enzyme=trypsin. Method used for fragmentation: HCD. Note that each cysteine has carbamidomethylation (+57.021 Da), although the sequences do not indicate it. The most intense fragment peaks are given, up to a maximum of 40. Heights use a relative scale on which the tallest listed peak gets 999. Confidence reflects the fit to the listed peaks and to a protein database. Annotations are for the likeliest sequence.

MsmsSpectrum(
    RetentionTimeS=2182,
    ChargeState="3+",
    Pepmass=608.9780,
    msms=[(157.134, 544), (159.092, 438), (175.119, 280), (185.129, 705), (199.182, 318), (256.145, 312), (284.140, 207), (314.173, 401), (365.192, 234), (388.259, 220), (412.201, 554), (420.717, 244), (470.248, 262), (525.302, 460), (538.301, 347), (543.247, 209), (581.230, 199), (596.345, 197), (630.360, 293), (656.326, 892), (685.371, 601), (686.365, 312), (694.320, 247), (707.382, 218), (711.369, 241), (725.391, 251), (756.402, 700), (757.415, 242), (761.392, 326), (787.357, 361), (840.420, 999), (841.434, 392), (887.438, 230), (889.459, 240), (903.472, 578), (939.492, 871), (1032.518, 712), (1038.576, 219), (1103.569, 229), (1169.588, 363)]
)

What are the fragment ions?
388.259 (y3 +QLK) | 596.345 (y5 +AH) | 725.391 (y6 +E) | 840.420 (y7 +D) | 420.717 (y7^2) | 939.492 (y8 +V) | 470.248 (y8^2) | 1038.576 (y9 +V) | 1169.588 (y10 +M) | 543.247 (b4) | 656.326 (b5 +L) | 787.357 (b6 +M) | 707.382 (y6-H2O) | 412.201 (y7-NH3^2) | 256.145 (internal-PW-CO) | 284.140 (internal-PW) | 314.173 (internal-VVD) | 159.092 (immonium W)

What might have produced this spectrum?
{"MPWQLMVVDEAHQLK": "almost certain"}

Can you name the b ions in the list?
b4, b5 and b6.

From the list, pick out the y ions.
y3, y5, y6, y7, y8, y9 and y10.

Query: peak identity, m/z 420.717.
The ion y7^2 gives the peak at m/z 420.717; it corresponds to the last 7 residues (DEAHQLK), charge 2+.